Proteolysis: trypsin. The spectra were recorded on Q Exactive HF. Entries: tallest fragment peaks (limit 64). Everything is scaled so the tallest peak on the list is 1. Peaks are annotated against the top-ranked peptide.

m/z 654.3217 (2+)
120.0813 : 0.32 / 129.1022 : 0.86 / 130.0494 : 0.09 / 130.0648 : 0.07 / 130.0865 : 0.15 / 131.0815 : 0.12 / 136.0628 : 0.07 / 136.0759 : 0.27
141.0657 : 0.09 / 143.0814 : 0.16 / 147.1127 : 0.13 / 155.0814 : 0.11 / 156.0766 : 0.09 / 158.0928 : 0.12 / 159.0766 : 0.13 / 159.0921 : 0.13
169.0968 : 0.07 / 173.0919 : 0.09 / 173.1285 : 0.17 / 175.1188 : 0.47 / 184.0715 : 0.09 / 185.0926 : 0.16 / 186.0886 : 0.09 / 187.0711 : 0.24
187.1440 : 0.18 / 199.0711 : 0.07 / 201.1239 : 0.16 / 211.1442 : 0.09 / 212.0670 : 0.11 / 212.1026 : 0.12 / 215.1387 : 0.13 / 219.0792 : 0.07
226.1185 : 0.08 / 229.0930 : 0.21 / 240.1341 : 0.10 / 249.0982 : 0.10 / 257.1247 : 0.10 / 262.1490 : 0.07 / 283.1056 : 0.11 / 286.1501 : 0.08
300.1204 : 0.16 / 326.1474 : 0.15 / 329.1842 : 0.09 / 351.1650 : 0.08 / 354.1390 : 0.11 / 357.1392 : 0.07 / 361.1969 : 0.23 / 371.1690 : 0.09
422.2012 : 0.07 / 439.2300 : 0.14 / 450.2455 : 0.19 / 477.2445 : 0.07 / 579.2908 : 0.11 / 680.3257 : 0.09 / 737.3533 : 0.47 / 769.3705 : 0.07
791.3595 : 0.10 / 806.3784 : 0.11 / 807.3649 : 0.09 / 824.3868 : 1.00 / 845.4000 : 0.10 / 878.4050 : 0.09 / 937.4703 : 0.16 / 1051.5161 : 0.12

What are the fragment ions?
y1 +R (175.1188) | y3 +FQ (450.2455) | y4 +E (579.2908) | y5 +T (680.3257) | y6 +G (737.3533) | y7 +S (824.3868) | y8 +L (937.4703) | y9 +N (1051.5161) | b2 +AA (143.0814) | b3 +N (257.1247) | b4 +N (371.1690) | y1-NH3 (158.0928) | y2-NH3 (286.1501) | y7-H2O (806.3784) | y7-NH3 (807.3649) | b4-NH3 (354.1390) | immonium F (120.0813)

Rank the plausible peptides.
AANNLSGTEFQR (confidence 0.99)

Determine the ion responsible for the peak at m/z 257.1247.
The signal at m/z 257.1247 is annotated b3: the first 3 residues (AAN), charge 1+.